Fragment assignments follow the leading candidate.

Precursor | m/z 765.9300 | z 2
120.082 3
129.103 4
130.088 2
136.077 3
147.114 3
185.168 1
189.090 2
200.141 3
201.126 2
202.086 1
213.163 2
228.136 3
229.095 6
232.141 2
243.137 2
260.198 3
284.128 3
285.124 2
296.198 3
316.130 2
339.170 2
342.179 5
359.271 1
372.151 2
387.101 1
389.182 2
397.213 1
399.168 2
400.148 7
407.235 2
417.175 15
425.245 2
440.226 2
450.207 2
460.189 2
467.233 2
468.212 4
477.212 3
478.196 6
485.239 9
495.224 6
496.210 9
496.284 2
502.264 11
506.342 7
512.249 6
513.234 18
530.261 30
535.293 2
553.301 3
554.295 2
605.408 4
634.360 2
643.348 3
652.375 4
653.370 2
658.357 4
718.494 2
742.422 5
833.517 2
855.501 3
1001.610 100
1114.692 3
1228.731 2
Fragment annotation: 1001.61: y9 | 530.26: b5 | 513.23: b5-NH3 | 417.18: b4 | 502.26: a5 | 506.34: y4 | 400.15: b4-NH3 | 229.10: internal NN | 512.25: b5-H2O | 342.18: internal NNI | 129.10: y1-H2O | 605.41: y5 | 120.08: imm. F | 260.20: y2 | 200.14: internal NI-CO | 228.14: internal NI | 643.35: internal PADIVF | 1114.69: y10 | 147.11: y1 | 284.13: internal PAD | 833.52: y7 | 399.17: b4-H2O | 718.49: y6 | 1228.73: y11 | 316.13: internal SNN | 189.09: b2 | 389.18: a4 | 130.09: y1-NH3 | 285.12: b3-H2O | 213.16: internal IV | 397.21: internal IPAD | 185.17: internal IV-CO | 202.09: internal SN | 359.27: y3
Best candidate: TSNNIPADIVFVLK
Confidence: probable
Modifications: none | Monoisotopic mass: 1529.8453 Da | Mass error: +0.1 ppm | Matched intensity: 74%

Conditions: Derived from Homo sapiens. For these spectra the fragmentation method was HCD.